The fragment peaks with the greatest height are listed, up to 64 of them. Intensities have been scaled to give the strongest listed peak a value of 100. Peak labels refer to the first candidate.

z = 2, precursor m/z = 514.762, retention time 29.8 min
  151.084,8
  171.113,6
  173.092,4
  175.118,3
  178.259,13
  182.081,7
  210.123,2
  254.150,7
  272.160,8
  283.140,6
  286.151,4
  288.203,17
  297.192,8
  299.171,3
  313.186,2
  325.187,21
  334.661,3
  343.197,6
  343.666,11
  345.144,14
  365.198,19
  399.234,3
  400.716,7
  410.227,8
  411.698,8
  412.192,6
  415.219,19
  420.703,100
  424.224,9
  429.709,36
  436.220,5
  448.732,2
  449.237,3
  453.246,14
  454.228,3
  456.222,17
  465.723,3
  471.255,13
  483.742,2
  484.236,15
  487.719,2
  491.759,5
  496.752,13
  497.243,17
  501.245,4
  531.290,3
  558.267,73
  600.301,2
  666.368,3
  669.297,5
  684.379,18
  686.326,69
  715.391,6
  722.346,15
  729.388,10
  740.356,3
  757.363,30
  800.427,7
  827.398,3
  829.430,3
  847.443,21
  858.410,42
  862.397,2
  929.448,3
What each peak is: 182.081 = y1; 345.144 = y2; 501.245 = y3; 558.267 = y4; 686.326 = y5; 343.666 = y5^2; 757.363 = y6; 858.410 = y7; 429.709 = y7^2; 929.448 = y8; 171.113 = b2; 272.160 = b3; 343.197 = b4; 471.255 = b5; 684.379 = b7; 847.443 = b8; 424.224 = b8^2; 669.297 = y5-NH3; 420.703 = y7-H2O^2; 456.222 = y8-H2O^2; 254.150 = b3-H2O; 325.187 = b4-H2O; 453.246 = b5-H2O; 454.228 = b5-NH3; 666.368 = b7-H2O; 829.430 = b8-H2O; 415.219 = b8-H2O^2; 173.092 = AT internal
Possible identities: {"VATAQGRYY": "high, 99%"}
Formula: C46H69N13O14; Protein: Lysosomal alpha-mannosidase (MAN2B1, O00754); Observed mass: 1027.509 Da; Residues the ladder does not order: none

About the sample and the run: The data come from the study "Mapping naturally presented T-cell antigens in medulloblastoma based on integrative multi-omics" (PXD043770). The specimen is from Homo sapiens. Experimental condition: material: brain tumor tissue; clinical group: medulloblastoma; extract: HLA class I immunoprecipitation (W6/32). No protease was added before measurement. Note that the data were acquired on Orbitrap Fusion Lumos with CID fragmentation.